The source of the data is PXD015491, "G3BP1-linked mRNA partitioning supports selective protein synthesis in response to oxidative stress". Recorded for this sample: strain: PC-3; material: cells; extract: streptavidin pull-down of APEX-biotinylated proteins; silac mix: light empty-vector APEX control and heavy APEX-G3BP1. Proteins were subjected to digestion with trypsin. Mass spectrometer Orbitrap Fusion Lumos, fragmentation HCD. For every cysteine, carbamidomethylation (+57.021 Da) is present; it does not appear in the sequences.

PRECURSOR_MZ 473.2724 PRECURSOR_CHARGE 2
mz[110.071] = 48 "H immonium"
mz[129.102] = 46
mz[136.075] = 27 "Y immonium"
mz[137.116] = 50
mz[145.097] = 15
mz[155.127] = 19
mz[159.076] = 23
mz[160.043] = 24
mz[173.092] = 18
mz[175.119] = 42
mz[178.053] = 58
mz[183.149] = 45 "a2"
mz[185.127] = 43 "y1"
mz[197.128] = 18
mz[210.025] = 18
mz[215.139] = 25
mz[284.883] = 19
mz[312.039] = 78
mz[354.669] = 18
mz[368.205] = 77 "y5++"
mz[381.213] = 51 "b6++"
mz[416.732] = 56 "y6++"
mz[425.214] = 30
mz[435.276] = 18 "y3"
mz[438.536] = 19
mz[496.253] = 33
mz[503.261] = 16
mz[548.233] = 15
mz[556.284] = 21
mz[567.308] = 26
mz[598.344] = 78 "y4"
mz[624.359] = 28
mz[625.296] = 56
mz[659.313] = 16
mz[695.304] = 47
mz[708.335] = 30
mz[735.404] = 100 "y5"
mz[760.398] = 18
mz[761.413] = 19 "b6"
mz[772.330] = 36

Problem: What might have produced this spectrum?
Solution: LPHYNK(+8.01)R(+10.01) [0.99]